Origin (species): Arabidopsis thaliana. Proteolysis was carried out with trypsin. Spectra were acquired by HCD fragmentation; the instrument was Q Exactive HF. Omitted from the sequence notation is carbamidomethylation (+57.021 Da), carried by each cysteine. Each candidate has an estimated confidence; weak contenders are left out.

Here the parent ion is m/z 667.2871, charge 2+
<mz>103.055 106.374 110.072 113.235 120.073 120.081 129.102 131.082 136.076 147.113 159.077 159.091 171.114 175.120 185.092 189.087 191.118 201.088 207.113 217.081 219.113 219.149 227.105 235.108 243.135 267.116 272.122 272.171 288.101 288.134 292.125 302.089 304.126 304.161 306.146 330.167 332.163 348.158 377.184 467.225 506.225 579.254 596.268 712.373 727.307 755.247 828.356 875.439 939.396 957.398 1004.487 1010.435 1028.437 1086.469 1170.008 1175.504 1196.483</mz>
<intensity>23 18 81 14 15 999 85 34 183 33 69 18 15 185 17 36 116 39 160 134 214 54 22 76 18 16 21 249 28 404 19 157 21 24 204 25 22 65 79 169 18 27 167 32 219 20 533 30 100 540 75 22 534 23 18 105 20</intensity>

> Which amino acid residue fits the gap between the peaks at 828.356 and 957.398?
Subtraction gives 129.042, which matches the residue mass of glutamate (E) (129.043).

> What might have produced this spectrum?
ASFAETMEYER (99%)

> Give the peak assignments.
120.081 F immonium, 131.082 a2, 136.076 Y immonium, 159.077 b2, 175.120 y1, 191.118 internal FA-CO, 201.088 internal AE, 207.113 internal SF-CO, 219.113 internal FA, 235.108 internal SF, 288.134 b3-H2O, 304.161 y2, 306.146 b3, 348.158 internal FAE, 377.184 b4, 467.225 y3, 506.225 b5, 579.254 y9-H2O^2+, 596.268 y4, 727.307 y5, 828.356 y6, 939.396 y7-H2O, 957.398 y7, 1010.435 y8-H2O, 1028.437 y8, 1175.504 y9

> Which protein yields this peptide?
Protein CROWDED NUCLEI 1 (CRWN1, F4HRT5), residues 583 to 593; the same sequence is also encoded elsewhere (other genes: 2).

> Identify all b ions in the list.
b2, b3, b4 and b5.

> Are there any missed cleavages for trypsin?
No site was missed.